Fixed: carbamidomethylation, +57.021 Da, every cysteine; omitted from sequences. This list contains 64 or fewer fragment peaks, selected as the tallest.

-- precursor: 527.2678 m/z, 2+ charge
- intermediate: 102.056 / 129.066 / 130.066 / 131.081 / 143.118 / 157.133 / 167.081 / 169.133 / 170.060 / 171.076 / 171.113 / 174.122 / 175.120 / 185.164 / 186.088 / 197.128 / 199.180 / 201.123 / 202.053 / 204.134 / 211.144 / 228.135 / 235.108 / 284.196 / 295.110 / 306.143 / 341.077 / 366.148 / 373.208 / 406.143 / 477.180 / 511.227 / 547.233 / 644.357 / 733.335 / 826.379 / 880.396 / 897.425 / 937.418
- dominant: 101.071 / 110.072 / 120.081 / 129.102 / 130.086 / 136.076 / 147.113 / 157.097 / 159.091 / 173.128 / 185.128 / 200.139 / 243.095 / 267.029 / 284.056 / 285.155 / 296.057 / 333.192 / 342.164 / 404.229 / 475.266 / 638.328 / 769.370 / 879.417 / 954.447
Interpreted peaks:
- 147.113: y1
- 333.192: y2
- 404.229: y3
- 475.266: y4
- 638.328: y5
- 769.370: y6
- 897.425: y7
- 954.447: y8
- 157.097: b2
- 285.155: b3
- 130.086: y1-NH3
- 880.396: y7-NH3
- 937.418: y8-NH3
- 129.102: a2
- 186.088: internal GQ
- 235.108: internal YA
- 295.110: internal MY
- 306.143: internal YAA
- 366.148: internal MYA
- 101.071: immonium Q
- 136.076: immonium Y
- 159.091: immonium W
Top candidate: VGQMYAAWK - 0.90
PTMs: none; Calculated monoisotopic mass: 1052.5113 Da; Share of listed intensity explained: 49%; Backbone bonds with an ion: 8 of 8; From protein: Hyaluronan and proteoglycan link protein 1 (hapln1b, E7FBW8); Residues: 288-296; Species: Danio rerio; Neutral mass: 1052.521 Da; Stretches of unproven order: none

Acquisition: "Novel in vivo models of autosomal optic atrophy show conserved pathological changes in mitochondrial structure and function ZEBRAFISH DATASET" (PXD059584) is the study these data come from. Taxonomy: Danio rerio. Recorded for this sample: material: larval heads. Enzymatic digestion was performed using trypsin. Instrument used: Q Exactive. Peaks come from MaxQuant's processed lists, in which most multiply charged fragments are given as 1+.